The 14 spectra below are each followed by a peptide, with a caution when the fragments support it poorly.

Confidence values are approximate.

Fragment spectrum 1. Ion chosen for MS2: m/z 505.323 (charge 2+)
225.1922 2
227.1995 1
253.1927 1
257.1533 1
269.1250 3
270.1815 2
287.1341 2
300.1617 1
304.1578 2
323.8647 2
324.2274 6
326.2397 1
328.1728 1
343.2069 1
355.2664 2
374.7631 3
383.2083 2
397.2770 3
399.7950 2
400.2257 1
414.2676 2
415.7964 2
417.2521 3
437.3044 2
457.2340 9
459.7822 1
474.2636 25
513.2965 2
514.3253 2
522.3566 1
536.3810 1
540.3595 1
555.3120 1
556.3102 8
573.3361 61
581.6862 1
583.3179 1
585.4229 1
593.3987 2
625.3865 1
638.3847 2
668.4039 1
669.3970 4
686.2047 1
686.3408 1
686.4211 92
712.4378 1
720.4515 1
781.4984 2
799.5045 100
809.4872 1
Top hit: (+26.02)-ALILVGLER
Est. probability: 85%
Peaks accounted for:
- internal LVG, 270.1815
- y2-NH3, 287.1341
- y2, 304.1578
- b3, 324.2274
- y3-NH3, 400.2257
- y3, 417.2521
- b4, 437.3044
- y4-NH3, 457.2340
- y4, 474.2636
- b5, 536.3810
- y5-NH3, 556.3102
- y5, 573.3361
- b6, 593.3987
- y6-H2O, 668.4039
- y6-NH3, 669.3970
- y6, 686.4211
- y7-H2O, 781.4984
- y7, 799.5045

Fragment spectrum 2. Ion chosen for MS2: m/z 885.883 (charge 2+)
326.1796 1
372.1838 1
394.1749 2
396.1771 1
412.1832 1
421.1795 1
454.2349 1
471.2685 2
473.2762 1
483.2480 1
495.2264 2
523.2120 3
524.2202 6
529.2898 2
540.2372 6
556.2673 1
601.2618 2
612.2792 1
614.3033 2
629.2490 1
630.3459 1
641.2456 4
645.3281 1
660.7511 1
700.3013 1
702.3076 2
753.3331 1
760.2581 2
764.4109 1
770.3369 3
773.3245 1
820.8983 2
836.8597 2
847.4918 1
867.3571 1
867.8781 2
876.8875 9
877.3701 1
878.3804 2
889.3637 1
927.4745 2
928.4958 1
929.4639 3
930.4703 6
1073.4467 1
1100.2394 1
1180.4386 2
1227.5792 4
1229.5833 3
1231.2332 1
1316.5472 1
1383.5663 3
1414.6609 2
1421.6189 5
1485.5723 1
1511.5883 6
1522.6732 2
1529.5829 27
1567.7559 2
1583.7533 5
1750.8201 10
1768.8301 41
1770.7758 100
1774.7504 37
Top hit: no peptide assigned

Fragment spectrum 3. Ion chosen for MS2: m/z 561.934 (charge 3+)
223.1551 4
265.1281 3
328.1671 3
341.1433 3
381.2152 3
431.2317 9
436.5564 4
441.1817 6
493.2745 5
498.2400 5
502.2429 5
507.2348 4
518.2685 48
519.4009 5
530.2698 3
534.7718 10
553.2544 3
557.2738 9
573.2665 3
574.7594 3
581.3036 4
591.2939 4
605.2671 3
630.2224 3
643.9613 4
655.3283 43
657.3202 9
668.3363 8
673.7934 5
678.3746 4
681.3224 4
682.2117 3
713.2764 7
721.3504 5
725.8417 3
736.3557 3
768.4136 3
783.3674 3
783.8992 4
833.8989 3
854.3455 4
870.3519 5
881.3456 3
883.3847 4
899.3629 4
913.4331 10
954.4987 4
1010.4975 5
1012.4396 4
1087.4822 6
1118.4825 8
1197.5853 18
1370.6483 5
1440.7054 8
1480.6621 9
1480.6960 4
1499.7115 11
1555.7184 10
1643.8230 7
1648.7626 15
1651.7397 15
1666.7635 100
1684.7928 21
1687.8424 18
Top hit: QDN(+0.98)KENWLHSQQR
Est. probability: 90%
Peaks accounted for:
- y5²⁺, 328.1671
- y3, 431.2317
- y4, 518.2685
- y8²⁺, 534.7718
- b9-H2O²⁺, 574.7594
- y5, 655.3283
- b6-NH3, 713.2764
- y6, 768.4136
- b7-NH3, 899.3629
- y7, 954.4987
- b8-NH3, 1012.4396
- y9, 1197.5853
- y11, 1440.7054
- y12, 1555.7184

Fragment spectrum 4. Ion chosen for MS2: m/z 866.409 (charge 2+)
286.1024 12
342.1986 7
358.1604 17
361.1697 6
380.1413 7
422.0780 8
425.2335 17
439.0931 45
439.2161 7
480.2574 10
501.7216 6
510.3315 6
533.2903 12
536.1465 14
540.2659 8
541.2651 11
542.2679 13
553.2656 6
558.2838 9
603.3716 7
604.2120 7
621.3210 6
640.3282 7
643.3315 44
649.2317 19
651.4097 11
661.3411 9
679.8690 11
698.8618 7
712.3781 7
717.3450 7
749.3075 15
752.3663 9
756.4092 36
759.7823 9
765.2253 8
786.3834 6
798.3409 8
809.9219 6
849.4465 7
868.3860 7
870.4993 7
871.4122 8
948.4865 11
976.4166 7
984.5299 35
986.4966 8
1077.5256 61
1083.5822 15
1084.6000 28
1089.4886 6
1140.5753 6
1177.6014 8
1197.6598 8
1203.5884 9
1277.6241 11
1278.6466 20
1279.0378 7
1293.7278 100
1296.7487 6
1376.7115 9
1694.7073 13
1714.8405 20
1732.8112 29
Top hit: C(+119.00)SEPLVDLIYFWK
Est. probability: 85%
Peaks accounted for:
- b3, 439.0931
- y3, 480.2574
- y8-H2O²⁺, 533.2903
- b4, 536.1465
- y4, 643.3315
- b5, 649.2317
- internal PLVDLI, 651.4097
- y5, 756.4092
- b8, 976.4166
- y7, 984.5299
- y8, 1083.5822
- b9, 1089.4886
- y10, 1293.7278

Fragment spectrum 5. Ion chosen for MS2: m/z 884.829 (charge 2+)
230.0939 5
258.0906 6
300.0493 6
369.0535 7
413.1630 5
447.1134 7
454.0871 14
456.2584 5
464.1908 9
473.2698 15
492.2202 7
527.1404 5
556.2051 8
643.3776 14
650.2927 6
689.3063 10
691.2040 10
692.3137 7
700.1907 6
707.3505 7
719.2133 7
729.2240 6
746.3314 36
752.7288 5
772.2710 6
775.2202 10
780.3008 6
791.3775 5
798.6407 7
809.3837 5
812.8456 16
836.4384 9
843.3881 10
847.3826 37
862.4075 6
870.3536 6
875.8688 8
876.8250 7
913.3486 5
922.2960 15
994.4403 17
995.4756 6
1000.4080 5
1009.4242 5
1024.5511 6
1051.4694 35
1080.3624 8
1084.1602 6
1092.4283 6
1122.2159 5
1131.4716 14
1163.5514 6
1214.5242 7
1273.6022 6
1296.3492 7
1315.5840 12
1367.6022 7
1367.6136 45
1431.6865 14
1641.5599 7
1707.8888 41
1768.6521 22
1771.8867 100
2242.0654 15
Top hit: C(+57.02)AC(+119.00)TYGFTGPQC(+57.02)ER
Est. probability: 90%
Peaks accounted for:
- b3, 454.0871
- y3, 464.1908
- y5, 689.3063
- b5-H2O, 700.1907
- y6, 746.3314
- b6, 775.2202
- y7, 847.3826
- b7, 922.2960
- y8, 994.4403
- y9, 1051.4694
- b9, 1080.3624
- y10, 1214.5242
- y11, 1315.5840
- prec, 1768.6521

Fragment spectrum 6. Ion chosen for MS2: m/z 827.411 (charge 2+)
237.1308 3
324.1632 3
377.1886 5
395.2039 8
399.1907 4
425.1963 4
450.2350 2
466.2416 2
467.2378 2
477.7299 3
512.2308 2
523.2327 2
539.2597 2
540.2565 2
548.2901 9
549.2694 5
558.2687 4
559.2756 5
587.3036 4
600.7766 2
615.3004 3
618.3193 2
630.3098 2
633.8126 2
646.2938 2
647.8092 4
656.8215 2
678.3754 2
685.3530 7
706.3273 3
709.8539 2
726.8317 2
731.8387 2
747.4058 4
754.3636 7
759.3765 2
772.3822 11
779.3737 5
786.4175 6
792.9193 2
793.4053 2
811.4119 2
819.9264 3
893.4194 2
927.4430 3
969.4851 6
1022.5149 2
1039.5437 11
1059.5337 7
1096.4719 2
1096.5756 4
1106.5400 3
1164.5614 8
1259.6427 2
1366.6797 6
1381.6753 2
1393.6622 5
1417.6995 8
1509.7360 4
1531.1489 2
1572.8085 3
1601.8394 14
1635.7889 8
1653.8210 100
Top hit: HVSAYGPGLSHGMVNK
Est. probability: 99%
Peaks accounted for:
- b2, 237.1308
- b3, 324.1632
- b4-H2O, 377.1886
- b4, 395.2039
- internal HGMV, 425.1963
- b5-H2O, 540.2565
- y5, 548.2901
- b5, 558.2687
- b6, 615.3004
- y12²⁺, 630.3098
- b13²⁺, 647.8092
- y13-H2O²⁺, 656.8215
- y6, 685.3530
- b15²⁺, 754.3636
- y7, 772.3822
- b10, 969.4851
- y10-NH3, 1022.5149
- y10, 1039.5437
- y11, 1096.5756
- b11, 1106.5400
- y12, 1259.6427
- b14, 1393.6622
- y14, 1417.6995
- prec, 1653.8210

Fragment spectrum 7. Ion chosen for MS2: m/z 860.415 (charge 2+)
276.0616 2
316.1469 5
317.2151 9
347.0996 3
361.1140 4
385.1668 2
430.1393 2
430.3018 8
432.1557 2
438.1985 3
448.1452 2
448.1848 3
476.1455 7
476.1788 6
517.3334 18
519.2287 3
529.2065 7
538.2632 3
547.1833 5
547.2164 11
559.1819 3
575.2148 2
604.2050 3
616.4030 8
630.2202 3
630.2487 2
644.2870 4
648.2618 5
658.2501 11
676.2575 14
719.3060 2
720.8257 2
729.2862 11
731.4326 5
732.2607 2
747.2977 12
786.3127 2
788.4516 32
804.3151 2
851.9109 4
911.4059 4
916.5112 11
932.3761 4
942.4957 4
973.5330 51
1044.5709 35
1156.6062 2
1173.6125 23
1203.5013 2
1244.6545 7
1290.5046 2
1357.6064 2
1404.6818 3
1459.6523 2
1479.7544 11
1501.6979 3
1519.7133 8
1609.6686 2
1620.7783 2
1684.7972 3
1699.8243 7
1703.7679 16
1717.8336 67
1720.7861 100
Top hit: TVDC(+57.02)AEAGQGDVSIGIK
Est. probability: 99%
Peaks accounted for:
- b3, 316.1469
- y3, 317.2151
- internal DC(+57.02)A, 347.0996
- y4, 430.3018
- internal C(+57.02)AEA, 432.1557
- a4, 448.1848
- internal DC(+57.02)AE, 476.1455
- b4, 476.1788
- y5, 517.3334
- b5-H2O, 529.2065
- b5, 547.2164
- y6, 616.4030
- a6, 648.2618
- b6-H2O, 658.2501
- b6, 676.2575
- a7, 719.3060
- b7-H2O, 729.2862
- y7, 731.4326
- b7, 747.2977
- b8-H2O, 786.3127
- y8, 788.4516
- b8, 804.3151
- prec-NH3²⁺, 851.9109
- y9, 916.5112
- b9, 932.3761
- y10, 973.5330
- y11, 1044.5709
- y12, 1173.6125
- b12, 1203.5013
- y13, 1244.6545
- b13, 1290.5046
- y14, 1404.6818
- y15-H2O, 1501.6979
- y15, 1519.7133

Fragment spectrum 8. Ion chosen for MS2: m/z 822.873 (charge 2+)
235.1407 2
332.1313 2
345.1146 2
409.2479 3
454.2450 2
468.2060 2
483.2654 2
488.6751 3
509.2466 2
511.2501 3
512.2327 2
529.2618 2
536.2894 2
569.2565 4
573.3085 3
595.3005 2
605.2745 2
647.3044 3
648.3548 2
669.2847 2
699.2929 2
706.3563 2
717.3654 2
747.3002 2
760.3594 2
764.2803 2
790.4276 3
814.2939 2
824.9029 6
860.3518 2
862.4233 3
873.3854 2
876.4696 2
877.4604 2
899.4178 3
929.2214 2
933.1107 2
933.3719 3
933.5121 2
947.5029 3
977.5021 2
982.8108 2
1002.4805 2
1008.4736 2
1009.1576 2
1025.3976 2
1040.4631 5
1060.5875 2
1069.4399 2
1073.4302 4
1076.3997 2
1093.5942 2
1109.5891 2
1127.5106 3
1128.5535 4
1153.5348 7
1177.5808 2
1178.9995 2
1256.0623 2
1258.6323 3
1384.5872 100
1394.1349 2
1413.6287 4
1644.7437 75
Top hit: FIPC(+57.02)SPFSDYVYK and a sodium ion in place of a proton (+21.982 Da), position not fixed by the fragments
Est. probability: 30%
Peaks accounted for:
- y3, 409.2479
- y8-NH3²⁺, 512.2327
- b5, 605.2745
- y8, 1040.4631
- b9, 1073.4302
- y9, 1127.5106
- y11, 1384.5872
- prec, 1644.7437

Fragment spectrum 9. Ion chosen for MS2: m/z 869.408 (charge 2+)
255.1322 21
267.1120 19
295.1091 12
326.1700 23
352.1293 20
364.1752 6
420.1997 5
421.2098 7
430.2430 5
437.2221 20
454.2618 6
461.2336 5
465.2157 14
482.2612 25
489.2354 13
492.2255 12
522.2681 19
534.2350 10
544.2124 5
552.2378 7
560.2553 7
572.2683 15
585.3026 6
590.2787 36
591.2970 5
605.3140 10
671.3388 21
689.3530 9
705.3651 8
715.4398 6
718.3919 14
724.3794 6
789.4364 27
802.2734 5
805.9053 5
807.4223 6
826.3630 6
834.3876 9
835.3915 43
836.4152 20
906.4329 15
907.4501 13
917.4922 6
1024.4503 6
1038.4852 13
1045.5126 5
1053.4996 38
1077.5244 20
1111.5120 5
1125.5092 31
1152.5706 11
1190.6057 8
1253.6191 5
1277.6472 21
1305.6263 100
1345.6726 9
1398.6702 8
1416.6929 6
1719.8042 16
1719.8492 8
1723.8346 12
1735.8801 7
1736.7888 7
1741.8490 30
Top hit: (+26.02)-IDINMSGFNETDDLK
Est. probability: 40%
Peaks accounted for:
- b2, 255.1322
- b4, 482.2612
- y5, 591.2970
- y7, 834.3876
- y9, 1038.4852
- y10, 1125.5092

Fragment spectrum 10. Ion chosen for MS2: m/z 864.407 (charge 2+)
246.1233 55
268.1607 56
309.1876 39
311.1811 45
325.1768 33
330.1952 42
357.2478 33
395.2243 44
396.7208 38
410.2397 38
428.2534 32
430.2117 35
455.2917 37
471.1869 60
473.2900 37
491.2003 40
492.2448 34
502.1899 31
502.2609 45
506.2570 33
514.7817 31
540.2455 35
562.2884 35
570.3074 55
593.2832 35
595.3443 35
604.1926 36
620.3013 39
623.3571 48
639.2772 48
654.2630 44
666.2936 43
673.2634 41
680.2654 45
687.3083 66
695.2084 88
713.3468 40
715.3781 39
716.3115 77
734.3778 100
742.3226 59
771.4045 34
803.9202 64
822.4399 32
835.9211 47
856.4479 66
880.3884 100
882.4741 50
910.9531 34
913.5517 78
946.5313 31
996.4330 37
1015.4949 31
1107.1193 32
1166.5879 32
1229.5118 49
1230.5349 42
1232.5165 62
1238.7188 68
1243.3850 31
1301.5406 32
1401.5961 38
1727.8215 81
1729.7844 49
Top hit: NLVTAFSN(+0.98)MDDMLQK
Est. probability: 55%
Peaks accounted for:
- b3-H2O, 309.1876
- b4-H2O, 410.2397
- b4, 428.2534
- y4-NH3, 502.2609
- b7-H2O, 715.3781
- y13-NH3²⁺, 742.3226
- y7, 880.3884
- y10, 1229.5118
- y12, 1401.5961

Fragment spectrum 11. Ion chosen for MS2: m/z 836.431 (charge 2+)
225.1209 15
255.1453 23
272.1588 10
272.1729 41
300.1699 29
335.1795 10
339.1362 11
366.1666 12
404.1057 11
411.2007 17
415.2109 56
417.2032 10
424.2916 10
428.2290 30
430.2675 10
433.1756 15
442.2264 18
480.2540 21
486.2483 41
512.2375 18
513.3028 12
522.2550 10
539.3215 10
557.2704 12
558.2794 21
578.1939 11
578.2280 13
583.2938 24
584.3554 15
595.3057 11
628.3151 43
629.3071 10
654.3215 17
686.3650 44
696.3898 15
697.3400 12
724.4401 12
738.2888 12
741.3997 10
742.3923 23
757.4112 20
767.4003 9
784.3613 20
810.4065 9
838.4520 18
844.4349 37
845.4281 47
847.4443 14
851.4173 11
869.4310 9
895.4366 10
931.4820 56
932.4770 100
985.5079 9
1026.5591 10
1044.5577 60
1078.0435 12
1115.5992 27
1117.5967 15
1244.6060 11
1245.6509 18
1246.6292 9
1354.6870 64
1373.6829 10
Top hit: WLQEALSSASLAHMK
Est. probability: 99%
Peaks accounted for:
- internal ALS, 272.1588
- a2, 272.1729
- b2, 300.1699
- b3-NH3, 411.2007
- y3, 415.2109
- b3, 428.2290
- internal LQEA, 442.2264
- y4, 486.2483
- b4, 557.2704
- b5, 628.3151
- y6, 686.3650
- b6, 741.3997
- y7, 757.4112
- b7-H2O, 810.4065
- y8, 844.4349
- y9, 931.4820
- y10-H2O, 1026.5591
- y10, 1044.5577
- y11, 1115.5992
- y12, 1244.6060
- y13-H2O, 1354.6870

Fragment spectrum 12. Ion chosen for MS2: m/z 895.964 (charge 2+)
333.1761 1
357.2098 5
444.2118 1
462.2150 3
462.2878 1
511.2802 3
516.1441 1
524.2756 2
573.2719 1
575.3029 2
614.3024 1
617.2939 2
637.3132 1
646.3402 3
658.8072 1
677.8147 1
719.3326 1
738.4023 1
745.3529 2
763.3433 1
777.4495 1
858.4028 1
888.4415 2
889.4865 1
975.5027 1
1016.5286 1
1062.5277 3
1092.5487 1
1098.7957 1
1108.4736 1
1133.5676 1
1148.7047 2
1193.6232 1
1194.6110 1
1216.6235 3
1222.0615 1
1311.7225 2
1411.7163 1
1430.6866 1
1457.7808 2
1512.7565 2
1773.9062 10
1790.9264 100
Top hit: none found

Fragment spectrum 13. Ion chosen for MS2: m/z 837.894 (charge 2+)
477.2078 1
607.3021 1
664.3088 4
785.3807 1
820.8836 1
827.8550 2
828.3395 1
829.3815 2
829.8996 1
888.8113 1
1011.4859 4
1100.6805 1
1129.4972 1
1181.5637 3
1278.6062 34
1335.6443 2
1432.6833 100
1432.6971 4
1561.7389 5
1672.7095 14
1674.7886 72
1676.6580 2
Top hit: NQPGPP(+15.99)GP(+15.99)P(+15.99)GPP(+15.99)GSAGAR
Est. probability: 30%
Alternatives: NQPGPP(+15.99)GPP(+15.99)GP(+15.99)P(+15.99)GSAGAR, 5%
Peaks accounted for for the leading candidate:
- b5-NH3, 477.2078
- b7, 664.3088
- y9, 785.3807
- prec-NH3²⁺, 829.3815
- y11, 1011.4859
- y13, 1181.5637
- y14, 1278.6062
- y15, 1335.6443
- y16, 1432.6833
- prec, 1674.7886

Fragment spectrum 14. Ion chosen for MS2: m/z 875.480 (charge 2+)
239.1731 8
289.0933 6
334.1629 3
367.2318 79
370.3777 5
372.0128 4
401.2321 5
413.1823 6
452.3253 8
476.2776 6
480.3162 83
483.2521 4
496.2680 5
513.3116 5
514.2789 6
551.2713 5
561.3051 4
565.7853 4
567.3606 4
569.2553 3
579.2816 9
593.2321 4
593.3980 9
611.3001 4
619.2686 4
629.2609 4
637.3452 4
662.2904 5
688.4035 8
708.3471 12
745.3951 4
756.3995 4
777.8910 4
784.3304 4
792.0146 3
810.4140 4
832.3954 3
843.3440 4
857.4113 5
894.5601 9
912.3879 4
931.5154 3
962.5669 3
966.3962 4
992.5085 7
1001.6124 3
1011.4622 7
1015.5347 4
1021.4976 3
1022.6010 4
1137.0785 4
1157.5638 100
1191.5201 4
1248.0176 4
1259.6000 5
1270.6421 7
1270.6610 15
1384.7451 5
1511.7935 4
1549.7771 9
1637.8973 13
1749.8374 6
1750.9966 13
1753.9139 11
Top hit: (+26.02)-IVQILPWEQNEQVK
Est. probability: 40%
Peaks accounted for:
- b2, 239.1731
- b3, 367.2318
- internal PWE, 413.1823
- a4, 452.3253
- b4, 480.3162
- y9²⁺, 579.2816
- b5, 593.3980
- y6, 745.3951
- y12²⁺, 756.3995
- internal PWEQNE, 784.3304
- y7-NH3, 857.4113
- y9, 1157.5638
- y10, 1270.6421
- y12, 1511.7935

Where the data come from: Material from Homo sapiens was analysed. Protease used: trypsin. These spectra were measured on timsTOF Pro. Charge deconvolution was applied to those fragments whose charge was readable.